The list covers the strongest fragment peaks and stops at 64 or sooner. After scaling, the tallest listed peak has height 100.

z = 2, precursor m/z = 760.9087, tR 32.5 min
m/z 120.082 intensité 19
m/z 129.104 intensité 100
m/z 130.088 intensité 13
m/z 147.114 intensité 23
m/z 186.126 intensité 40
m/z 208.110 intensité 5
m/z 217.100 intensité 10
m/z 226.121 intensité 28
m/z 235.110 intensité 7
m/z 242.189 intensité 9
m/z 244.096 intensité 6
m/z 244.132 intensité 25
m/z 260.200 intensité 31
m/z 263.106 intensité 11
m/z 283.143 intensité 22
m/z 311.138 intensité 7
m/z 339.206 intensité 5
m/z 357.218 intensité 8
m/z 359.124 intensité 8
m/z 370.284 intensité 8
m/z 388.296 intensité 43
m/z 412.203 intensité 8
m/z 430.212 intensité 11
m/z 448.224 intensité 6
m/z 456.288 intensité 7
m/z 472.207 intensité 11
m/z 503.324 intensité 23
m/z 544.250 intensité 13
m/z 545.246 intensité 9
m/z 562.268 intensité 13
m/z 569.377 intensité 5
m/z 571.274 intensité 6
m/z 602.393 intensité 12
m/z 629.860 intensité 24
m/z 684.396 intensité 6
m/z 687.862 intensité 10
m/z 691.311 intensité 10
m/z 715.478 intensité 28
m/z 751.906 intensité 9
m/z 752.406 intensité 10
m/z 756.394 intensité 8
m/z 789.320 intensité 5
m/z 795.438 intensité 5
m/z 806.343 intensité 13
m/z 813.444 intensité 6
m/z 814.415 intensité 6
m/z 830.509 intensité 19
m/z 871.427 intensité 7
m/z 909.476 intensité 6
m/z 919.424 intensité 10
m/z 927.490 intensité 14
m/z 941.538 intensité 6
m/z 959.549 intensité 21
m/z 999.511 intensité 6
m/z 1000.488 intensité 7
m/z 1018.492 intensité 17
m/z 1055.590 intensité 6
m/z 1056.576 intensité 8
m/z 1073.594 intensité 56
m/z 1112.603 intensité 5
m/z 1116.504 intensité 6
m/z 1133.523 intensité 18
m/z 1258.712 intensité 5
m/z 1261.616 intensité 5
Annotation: {"y1 +K": 147.114, "y2 +I": 260.200, "y3 +K": 388.296, "y4 +D": 503.324, "y5 +V": 602.393, "y6 +L": 715.478, "y7 +D": 830.509, "y8 +E": 959.549, "y9 +N": 1073.594, "y11 +GK": 1258.712, "y11²⁺": 629.860, "b2 +FD": 263.106, "b4 +GK": 448.224, "b5 +N": 562.268, "b6 +E": 691.311, "b7 +D": 806.343, "b8 +L": 919.424, "b9 +V": 1018.492, "b10 +D": 1133.523, "b11 +K": 1261.616, "b12²⁺ +I": 687.862, "y1-H2O": 129.104, "y1-NH3": 130.088, "y2-H2O": 242.189, "y3-H2O": 370.284, "y8-H2O": 941.538, "y9-H2O": 1055.590, "y9-NH3": 1056.576, "b4-H2O": 430.212, "b5-NH3": 545.246, "b7-NH3": 789.320, "b9-H2O": 1000.488, "b10-NH3": 1116.504, "a2": 235.110, "precursor-H2O²⁺": 751.906, "internal GK": 186.126, "internal NE": 244.096, "internal DK": 244.132, "internal DKI": 357.218, "internal NED": 359.124, "internal LVDK": 456.288, "internal NEDL": 472.207, "imm F": 120.082, "precursor-H2O²⁺ M+1": 752.406}
Candidates: {"FDGKNEDLVDKIK": "very strong"}
PTMs: none
Elemental formula: C67H109N17O23
Mass error: +9.6 ppm
Share of listed intensity explained: 81%
Cleavages seen: 10 of 12
Neutral mass: 1519.803 Da
Stretches of unproven order: F1-D2, G3-K4

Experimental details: Sample: Homo sapiens. Proteolysis: trypsin. For these spectra the fragmentation method was HCD.